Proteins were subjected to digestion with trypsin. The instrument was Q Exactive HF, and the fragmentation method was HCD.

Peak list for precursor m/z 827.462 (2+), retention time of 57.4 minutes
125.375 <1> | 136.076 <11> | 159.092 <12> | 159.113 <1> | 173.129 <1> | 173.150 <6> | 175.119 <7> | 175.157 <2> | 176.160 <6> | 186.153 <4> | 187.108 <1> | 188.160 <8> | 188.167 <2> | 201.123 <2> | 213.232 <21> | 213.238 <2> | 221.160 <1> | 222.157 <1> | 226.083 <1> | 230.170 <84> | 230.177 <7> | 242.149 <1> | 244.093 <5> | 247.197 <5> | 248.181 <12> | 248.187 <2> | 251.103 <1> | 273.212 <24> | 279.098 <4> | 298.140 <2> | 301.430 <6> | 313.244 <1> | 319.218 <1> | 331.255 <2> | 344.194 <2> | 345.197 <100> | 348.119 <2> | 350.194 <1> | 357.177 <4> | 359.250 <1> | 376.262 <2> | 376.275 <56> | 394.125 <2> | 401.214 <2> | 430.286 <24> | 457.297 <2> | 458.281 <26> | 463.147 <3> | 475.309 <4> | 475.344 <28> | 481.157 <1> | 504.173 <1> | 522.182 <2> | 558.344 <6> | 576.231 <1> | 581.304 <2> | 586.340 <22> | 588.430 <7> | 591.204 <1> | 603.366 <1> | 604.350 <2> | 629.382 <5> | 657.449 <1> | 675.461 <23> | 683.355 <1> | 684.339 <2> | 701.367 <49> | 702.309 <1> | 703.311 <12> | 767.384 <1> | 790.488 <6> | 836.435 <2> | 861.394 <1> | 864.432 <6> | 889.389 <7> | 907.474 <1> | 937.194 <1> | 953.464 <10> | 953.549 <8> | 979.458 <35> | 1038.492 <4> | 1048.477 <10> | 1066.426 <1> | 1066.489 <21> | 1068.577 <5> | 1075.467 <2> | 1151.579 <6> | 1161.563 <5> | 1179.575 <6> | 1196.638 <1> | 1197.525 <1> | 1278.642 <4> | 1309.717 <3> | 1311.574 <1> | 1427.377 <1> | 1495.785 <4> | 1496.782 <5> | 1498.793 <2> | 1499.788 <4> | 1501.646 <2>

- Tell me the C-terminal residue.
  Lysine, symbol K.

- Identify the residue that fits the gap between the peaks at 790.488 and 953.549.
  Measured gap 163.061 versus residue mass 163.063: a match to tyrosine (Y).

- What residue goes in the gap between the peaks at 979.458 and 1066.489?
  The step is 87.031; serine (S) has residue mass 87.032 and matches it.

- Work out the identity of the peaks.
  376.275 y1 +K(tmt); 475.344 y2 +V; 588.430 y3 +I; 675.461 y4 +S; 790.488 y5 +D; 953.549 y6 +Y; 1068.577 y7 +D; 1196.638 y8 +Q; 1309.717 y9 +I; 345.197 b1 +(tmt)-D; 458.281 b2 +I; 586.340 b3 +Q; 701.367 b4 +D; 864.432 b5 +Y; 979.458 b6 +D; 1066.489 b7 +S; 1179.575 b8 +I; 1278.642 b9 +V; 359.250 y1-NH3; 657.449 y4-H2O; 683.355 b4-H2O; 684.339 b4-NH3; 1048.477 b7-H2O; 1161.563 b8-H2O; 430.286 a2; 558.344 a3; 836.435 a5; 1038.492 a7; 1151.579 a8; 173.129 int. SI-CO; 201.123 int. SI; 242.149 int. IQ; 244.093 int. QD; 251.103 int. DY-CO; 279.098 int. DY; 357.177 int. IQD; 394.125 int. DYD; 481.157 int. DYDS; 522.182 int. QDYD; 136.076 imm(Y); 230.170 intact tag

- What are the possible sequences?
  * (tmt)-DIQDYDSIVK(tmt), near certain, 99%
Probable second peptide in the scan: (tmt)-DNEDWWYGSVR, charge 2, m/z 828.39; its peaks: 175.119 y1; 581.304 y5; 703.311 b4; 767.384 y6; 889.389 b5; 953.464 y7; 1075.467 b6; 1197.525 y9; 1311.574 y10